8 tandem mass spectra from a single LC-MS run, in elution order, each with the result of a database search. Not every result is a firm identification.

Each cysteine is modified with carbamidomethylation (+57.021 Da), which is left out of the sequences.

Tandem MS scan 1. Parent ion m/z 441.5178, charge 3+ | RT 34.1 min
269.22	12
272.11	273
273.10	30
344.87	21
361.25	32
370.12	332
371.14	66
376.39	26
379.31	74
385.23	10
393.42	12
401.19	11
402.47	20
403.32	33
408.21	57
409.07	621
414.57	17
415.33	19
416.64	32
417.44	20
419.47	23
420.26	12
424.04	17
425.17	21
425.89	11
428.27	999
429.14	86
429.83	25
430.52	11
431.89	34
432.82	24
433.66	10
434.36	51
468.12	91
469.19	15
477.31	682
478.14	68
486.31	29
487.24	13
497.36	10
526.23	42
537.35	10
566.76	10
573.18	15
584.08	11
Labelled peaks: none made
Proposed peptides: unknown
Measured neutral mass: 1321.532 Da

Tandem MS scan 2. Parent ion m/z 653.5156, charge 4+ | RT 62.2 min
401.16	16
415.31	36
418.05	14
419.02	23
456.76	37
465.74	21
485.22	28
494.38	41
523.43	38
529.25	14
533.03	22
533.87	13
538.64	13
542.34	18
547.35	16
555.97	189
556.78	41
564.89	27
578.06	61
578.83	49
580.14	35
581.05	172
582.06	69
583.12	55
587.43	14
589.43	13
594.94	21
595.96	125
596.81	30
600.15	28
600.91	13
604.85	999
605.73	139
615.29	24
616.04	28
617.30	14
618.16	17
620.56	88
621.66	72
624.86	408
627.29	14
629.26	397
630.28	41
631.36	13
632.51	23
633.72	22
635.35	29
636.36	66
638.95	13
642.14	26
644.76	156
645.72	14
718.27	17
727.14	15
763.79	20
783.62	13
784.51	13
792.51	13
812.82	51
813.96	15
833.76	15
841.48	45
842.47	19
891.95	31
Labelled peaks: none made
Proposed peptides: no peptide assigned
Measured neutral mass: 2610.033 Da

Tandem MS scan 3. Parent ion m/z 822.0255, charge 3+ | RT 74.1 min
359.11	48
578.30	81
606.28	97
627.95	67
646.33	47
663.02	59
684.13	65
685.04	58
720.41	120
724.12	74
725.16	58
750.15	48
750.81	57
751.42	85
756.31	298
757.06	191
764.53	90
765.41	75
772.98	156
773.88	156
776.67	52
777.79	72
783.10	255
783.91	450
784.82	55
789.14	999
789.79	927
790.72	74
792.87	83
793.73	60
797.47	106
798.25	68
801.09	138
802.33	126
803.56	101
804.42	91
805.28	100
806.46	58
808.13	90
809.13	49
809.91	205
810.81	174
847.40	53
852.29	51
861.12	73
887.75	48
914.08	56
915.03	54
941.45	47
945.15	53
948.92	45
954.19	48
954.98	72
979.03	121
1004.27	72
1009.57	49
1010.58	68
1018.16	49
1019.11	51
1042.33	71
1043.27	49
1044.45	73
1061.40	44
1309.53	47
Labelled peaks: none made
Proposed peptides: unknown
Measured neutral mass: 2463.055 Da

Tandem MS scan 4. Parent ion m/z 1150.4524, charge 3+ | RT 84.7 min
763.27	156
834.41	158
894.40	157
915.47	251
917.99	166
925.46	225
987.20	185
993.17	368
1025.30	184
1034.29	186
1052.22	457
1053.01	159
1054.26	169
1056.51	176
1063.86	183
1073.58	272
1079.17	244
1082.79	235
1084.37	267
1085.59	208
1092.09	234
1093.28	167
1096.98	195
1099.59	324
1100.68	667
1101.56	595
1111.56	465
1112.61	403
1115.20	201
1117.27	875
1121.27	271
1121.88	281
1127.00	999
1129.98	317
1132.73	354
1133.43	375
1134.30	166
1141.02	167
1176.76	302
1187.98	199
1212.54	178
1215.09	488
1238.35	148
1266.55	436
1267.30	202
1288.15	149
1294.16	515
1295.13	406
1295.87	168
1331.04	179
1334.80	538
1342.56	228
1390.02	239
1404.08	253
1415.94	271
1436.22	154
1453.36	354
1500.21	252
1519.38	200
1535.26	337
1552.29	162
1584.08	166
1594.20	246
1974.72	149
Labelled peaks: none made
Proposed peptides: unassigned
Measured neutral mass: 3448.335 Da

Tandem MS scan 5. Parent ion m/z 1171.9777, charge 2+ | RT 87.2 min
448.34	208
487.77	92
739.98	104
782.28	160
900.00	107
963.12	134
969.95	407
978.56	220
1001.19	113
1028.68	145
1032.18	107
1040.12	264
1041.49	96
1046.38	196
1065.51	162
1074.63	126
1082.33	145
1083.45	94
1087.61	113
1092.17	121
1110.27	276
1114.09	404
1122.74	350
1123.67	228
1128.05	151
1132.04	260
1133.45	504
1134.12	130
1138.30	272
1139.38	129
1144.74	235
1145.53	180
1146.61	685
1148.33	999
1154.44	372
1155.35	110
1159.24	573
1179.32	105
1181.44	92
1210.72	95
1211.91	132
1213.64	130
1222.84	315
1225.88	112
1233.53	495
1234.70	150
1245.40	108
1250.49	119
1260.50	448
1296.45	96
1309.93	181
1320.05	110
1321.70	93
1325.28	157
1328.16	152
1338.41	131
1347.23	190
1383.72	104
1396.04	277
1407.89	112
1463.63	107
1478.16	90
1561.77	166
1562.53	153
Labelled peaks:
782.28 y7
978.56 y9 +PV
1065.51 y10 +S
1233.53 y12 +AP
1110.27 b10
1181.44 b11 +A
1561.77 b15
1260.50 b12-H2O
1463.63 b15-H3PO4
1082.33 a10
1122.74 precursor-H3PO4++
1234.70 y12 isotope
Proposed peptides:
- EPAEGNES[Phospho]SEAPSPVNAMNSFV (50%)
- EPAEGNESS[Phospho]EAPSPVNAMNSFV (10%)
Positional isomers that this scan does not fully resolve.
Measured neutral mass: 2341.941 Da

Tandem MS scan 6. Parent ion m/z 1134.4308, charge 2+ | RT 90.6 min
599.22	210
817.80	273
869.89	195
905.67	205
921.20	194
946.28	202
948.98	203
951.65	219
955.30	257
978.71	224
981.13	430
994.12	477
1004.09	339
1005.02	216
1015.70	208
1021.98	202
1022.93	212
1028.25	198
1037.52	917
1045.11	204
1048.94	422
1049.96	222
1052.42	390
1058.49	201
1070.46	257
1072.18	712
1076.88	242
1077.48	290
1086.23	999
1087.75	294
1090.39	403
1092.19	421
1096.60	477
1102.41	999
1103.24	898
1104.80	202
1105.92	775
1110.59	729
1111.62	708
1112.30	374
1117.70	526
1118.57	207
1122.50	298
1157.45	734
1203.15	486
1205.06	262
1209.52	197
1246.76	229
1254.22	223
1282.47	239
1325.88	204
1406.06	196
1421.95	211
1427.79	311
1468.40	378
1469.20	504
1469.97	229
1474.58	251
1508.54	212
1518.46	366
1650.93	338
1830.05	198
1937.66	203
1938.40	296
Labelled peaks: none made
Proposed peptides: unidentified
Measured neutral mass: 2266.847 Da

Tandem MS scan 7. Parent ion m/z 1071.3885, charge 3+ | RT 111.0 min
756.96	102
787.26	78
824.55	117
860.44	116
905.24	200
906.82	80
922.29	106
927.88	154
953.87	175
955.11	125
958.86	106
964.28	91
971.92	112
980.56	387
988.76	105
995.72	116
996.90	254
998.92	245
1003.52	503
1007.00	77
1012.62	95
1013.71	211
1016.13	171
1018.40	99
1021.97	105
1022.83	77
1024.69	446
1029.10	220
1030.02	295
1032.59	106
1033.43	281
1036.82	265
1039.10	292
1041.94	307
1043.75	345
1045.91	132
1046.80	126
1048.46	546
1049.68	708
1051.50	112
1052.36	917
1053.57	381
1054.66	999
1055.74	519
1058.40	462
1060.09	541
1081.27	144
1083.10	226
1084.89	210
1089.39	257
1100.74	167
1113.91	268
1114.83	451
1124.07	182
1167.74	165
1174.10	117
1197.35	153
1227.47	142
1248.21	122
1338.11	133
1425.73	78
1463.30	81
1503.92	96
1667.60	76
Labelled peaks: none made
Proposed peptides: not identified
Measured neutral mass: 3211.144 Da

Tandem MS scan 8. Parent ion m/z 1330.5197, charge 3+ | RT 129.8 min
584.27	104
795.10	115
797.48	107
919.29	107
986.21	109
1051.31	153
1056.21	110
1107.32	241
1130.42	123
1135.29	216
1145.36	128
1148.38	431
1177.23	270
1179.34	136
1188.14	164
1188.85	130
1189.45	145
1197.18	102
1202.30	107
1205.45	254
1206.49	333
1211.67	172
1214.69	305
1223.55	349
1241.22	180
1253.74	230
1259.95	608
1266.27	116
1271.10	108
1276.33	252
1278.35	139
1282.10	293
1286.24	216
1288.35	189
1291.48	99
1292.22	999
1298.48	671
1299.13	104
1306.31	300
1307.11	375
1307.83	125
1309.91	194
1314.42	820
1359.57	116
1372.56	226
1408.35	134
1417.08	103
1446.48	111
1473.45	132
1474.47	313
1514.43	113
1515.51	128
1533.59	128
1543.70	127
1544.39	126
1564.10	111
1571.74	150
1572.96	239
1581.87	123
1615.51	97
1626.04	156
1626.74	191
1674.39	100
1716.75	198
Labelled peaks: none made
Proposed peptides: no confident match
Measured neutral mass: 3988.537 Da

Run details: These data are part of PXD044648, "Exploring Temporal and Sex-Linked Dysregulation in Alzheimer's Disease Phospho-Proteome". The sample is from Mus musculus. Conditions of this sample: material: hippocampus; time: 9 months of age; extract: TiO2-enriched phosphopeptides. Proteins were subjected to digestion with trypsin. Recorded with CID fragmentation (instrument: LTQ Orbitrap Elite). Fragments were measured at unit resolution, so match them within 0.5 m/z.